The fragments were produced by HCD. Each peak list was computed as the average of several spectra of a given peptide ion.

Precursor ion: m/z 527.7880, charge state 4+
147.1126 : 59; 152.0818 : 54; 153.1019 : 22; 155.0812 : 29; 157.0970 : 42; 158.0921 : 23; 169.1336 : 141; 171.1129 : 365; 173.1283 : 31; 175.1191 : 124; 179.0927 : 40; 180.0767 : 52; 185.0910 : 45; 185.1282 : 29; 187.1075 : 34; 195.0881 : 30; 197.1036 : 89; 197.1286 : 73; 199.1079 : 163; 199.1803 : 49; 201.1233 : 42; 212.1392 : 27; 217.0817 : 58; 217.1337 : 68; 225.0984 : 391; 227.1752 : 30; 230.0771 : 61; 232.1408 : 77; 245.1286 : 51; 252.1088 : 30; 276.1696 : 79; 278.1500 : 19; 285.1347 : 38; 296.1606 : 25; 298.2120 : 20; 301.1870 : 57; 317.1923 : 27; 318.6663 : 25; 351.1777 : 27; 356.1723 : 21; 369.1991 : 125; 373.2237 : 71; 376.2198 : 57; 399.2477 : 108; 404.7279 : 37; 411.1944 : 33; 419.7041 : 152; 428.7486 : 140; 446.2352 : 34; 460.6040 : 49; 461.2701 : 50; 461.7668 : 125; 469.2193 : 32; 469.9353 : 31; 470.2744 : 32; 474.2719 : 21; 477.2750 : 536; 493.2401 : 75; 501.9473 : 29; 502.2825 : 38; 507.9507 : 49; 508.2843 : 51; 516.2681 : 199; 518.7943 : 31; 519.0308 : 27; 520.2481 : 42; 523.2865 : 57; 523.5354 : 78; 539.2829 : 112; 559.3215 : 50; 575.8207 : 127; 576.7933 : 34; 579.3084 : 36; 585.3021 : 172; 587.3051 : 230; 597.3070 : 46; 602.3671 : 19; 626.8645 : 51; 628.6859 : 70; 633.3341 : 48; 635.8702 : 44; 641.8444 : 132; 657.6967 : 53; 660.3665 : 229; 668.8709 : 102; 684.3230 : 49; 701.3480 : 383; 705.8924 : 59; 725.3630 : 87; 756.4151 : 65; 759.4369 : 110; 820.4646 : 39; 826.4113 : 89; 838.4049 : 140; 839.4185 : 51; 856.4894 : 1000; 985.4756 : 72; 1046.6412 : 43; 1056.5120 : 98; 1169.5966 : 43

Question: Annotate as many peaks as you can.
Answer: 225.0984 -> b2; 701.3480 -> y6; 587.3051 -> y5; 516.2681 -> y4; 585.3021 -> y10++; 419.7041 -> y7++; 838.4049 -> y7; 641.8444 -> y11++; 369.1991 -> y3; 175.1191 -> y1; 1056.5120 -> y9; 197.1036 -> a2; 276.1696 -> internal FK; 523.5354 -> prec-NH3++++; 232.1408 -> y2; 493.2401 -> y8++; 985.4756 -> y8; 373.2237 -> internal PFK; 628.6859 -> y16+++; 217.1337 -> internal PF-CO; 756.4151 -> y13++; 705.8924 -> y12++; 523.2865 -> prec-H2O++++; 657.6967 -> y17+++; 508.2843 -> b13+++ 13C; 245.1286 -> internal PF; 839.4185 -> y7 13C; 626.8645 -> b11-H2O++; 461.2701 -> b8-H2O++; 684.3230 -> y6-NH3; 507.9507 -> b13+++; 199.1803 -> internal II-CO; 633.3341 -> y11-NH3++; 185.0910 -> internal SP; 635.8702 -> b11++; 1169.5966 -> y10; 520.2481 -> y9-NH3++; 157.0970 -> internal SP-CO; 820.4646 -> y14++; 285.1347 -> internal FH; 404.7279 -> b7-H2O++; 579.3084 -> b5-H2O; 576.7933 -> y10-NH3++; 411.1944 -> y7-NH3++; 470.2744 -> b8++; 469.2193 -> b4; 469.9353 -> b12+++; 195.0881 -> internal HG; 227.1752 -> internal II; 252.1088 -> internal HN; 185.1282 -> internal IA; 351.1777 -> y6++; 158.0921 -> y1-NH3; 356.1723 -> internal AFH; 474.2719 -> internal PFKT; 298.2120 -> internal IIA; 602.3671 -> internal PFKTK

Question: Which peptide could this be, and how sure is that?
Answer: HSPFKTKIIAFHNAFHGR - very strong, 99%

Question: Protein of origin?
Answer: Acetylornithine/succinyldiaminopimelate aminotransferase (argD, P18335), residues 127 to 144.

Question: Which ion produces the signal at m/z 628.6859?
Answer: That's y16+++ at m/z 628.6859, in other words the last 16 residues (PFKTKIIAFHNAFHGR), charge 3+.

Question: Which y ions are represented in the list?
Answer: y1, y2, y3, y4, y5, y6, y7, y8, y9, y10, y11, y12, y13, y14, y16 and y17.

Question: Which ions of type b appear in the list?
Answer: b2, b4, b8, b11, b12 and b13.